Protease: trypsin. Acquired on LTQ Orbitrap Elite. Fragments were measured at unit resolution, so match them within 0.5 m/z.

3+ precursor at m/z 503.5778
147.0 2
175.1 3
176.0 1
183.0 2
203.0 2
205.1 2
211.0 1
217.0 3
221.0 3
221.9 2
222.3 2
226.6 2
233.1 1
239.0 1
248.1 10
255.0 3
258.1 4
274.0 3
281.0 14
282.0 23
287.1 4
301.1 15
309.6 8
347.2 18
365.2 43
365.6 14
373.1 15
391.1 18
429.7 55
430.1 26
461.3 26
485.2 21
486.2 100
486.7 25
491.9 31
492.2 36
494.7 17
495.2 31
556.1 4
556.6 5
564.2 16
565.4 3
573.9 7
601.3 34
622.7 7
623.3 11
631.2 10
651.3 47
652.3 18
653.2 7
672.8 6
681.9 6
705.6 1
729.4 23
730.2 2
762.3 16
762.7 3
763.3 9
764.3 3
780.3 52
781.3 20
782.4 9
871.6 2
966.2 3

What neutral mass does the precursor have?
1507.712 Da. Working: subtract the proton mass 1.00728 from the m/z, then multiply by 3.

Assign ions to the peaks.
248.1	y2+ +TK
564.2	y5+ +NSD
651.3	y6+ +S
780.3	y7+ +E
391.1	y7++
258.1	b2+ +TR
601.3	b5+ +TEL
301.1	b5++
729.4	b6+ +Q
365.2	b6++
429.7	b7++ +E
573.9	b10++ +SNS
631.2	b11++ +D
681.9	b12++ +T
762.3	y7-H2O+
672.8	b12-H2O++
565.4	y5+ isotope
652.3	y6+ isotope
730.2	b6+ isotope
781.3	y7+ isotope

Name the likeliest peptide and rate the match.
* TRTELQESNSDTK - 99%

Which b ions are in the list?
b2, b5, b6, b7, b10, b11 and b12.

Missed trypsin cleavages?
1, C-terminal to R2.